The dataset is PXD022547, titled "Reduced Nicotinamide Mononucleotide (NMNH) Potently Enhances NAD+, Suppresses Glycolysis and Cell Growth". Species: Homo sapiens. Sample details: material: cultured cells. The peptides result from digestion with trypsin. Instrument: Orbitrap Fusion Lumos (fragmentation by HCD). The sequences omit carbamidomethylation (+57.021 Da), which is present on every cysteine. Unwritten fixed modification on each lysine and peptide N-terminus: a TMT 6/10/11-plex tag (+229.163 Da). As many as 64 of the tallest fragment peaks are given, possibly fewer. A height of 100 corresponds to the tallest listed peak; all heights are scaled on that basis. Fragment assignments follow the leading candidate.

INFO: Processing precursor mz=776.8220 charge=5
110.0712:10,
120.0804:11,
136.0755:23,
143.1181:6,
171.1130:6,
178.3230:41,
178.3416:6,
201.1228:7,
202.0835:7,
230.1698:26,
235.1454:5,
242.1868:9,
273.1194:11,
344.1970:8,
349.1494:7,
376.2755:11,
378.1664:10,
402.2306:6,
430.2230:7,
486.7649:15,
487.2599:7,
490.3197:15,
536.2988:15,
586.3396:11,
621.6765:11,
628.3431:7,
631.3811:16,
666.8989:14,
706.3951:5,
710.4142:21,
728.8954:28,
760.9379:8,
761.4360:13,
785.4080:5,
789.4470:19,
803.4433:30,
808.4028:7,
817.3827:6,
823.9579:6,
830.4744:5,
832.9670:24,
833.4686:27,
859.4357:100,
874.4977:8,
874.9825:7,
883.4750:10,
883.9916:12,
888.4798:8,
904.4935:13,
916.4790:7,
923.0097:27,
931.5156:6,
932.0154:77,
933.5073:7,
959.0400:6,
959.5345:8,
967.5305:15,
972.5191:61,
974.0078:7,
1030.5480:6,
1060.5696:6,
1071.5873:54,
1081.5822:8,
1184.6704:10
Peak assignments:
376.2755,y1
490.3197,y3
706.3951,y5
803.4433,y6
402.2306,y6++
904.4935,y7
631.3811,y8++
666.8989,y9++
710.4142,y10++
760.9379,y11++
789.4470,y12++
832.9670,y13++
932.0154,y15++
621.6765,y15+++
967.5305,y16++
1081.5822,y18++
586.3396,b3
859.4357,b6
972.5191,b7
1071.5873,b8
1184.6704,b9
823.9579,y13-H2O++
874.9825,y14-NH3++
923.0097,y15-H2O++
201.1228,int. IS
202.0835,int. SN
273.1194,int. SNA
349.1494,int. NAY
378.1664,int. YVD
136.0755,immonium Y
230.1698,tag ion
761.4360,y11++ isotope
833.4686,y13++ isotope
Potential peptides:
#1 VQETGDIVISNAYVDLAPTSGTSAKTPSEGGK, 99%
Bonds covered: 19 of 31 | Stretches of unproven order: V1-E3, T4-D6, S10-V14, D15-L16, P18-T19, S28-E29